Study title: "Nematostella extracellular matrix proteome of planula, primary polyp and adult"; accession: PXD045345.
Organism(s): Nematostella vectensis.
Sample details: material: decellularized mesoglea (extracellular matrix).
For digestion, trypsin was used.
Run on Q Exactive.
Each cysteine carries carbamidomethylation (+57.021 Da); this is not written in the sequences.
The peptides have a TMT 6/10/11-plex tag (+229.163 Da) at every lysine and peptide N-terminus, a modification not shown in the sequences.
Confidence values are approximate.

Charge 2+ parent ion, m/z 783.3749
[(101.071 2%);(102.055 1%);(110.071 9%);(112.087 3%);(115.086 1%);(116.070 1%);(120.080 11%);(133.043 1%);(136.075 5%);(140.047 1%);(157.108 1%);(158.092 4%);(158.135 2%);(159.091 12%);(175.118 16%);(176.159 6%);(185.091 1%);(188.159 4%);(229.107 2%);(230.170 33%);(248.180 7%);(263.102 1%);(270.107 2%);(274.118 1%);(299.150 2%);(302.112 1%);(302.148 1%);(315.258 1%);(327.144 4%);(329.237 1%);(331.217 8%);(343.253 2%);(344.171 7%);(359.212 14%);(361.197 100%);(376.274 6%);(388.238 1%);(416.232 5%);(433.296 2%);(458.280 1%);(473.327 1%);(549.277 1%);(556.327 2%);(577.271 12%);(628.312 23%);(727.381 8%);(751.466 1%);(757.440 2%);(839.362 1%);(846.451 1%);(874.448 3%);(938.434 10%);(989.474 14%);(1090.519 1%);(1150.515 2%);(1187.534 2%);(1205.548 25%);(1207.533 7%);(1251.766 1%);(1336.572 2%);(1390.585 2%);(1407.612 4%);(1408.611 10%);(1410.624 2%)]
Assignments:
ion	m/z
Imm-E	102.055
Imm-R-17	112.087
Imm-F	120.080
y1-18	157.108
y1-17	158.092
Imm-W	159.091
y1	175.118
intact tag	230.170
int. FD	263.102
int. GPD	270.107
int. DW-28	274.118
int. DW	302.112
a1	331.217
y2-17	344.171
b1	359.212
y2	361.197
a2	388.238
b2	416.232
y4	577.271
b4	628.312
b5	727.381
y6	839.362
a6	846.451
b6	874.448
y7	938.434
b7	989.474
b8	1090.519
y9	1150.515
b9-18	1187.534
b9	1205.548
y10	1207.533
Top hit: EGPDVFDTDWR (prob. 99%)
Monoisotopic mass: 1564.7361 Da; Mass error: -0.5 ppm; Share of listed intensity explained: 78%; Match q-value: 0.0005; Taxon: Nematostella vectensis; Neutral mass: 1564.735 Da